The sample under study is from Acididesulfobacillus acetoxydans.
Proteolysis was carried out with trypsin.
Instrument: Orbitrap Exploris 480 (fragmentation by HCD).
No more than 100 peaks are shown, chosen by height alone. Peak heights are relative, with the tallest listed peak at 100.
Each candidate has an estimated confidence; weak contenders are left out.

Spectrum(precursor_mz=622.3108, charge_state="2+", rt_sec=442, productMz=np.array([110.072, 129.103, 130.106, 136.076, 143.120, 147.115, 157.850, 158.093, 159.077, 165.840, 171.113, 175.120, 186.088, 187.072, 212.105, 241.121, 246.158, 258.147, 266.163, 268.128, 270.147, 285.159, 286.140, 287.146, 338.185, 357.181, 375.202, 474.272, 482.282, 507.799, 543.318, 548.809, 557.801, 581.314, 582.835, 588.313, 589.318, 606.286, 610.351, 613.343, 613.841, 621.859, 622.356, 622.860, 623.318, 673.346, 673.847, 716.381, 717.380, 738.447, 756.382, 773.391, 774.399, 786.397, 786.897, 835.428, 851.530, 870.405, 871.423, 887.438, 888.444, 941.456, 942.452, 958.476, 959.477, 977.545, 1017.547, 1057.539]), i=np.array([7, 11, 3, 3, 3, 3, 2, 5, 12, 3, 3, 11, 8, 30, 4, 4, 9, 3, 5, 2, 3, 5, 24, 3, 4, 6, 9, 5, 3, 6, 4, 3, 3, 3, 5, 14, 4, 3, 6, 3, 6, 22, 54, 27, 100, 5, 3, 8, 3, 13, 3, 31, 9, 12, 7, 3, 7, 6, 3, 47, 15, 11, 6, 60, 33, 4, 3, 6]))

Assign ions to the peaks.
y9 = 958.476 | y8 = 887.438 | y9 M+1 = 959.477 | y7 = 773.391 | b2 = 187.072 | b3 = 286.140 | y8 M+1 = 888.444 | y5 = 588.313 | a2 = 159.077 | y9-NH3 = 941.456 | y1 = 175.120 | y2 = 246.158 | y7 M+1 = 774.399 | y3 = 375.202 | y6 = 716.381 | internal AN = 186.088 | y9-NH3 M+1 = 942.452 | y8-NH3 = 870.405 | y10 = 1057.539 | b4 = 357.181 | y1-NH3 = 158.093 | internal VAN = 285.159 | y4 = 474.272 | y5 M+1 = 589.318 | y6 M+1 = 717.380 | internal AV = 171.113 | a3 = 258.147 | internal AV-CO = 143.120 | b3 M+1 = 287.146 | b3-H2O = 268.128

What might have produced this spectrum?
N[Deamidated]AVANGQNVEAR, 95%

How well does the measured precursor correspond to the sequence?
A theoretical m/z of 622.3049 puts the error at +9.5 ppm.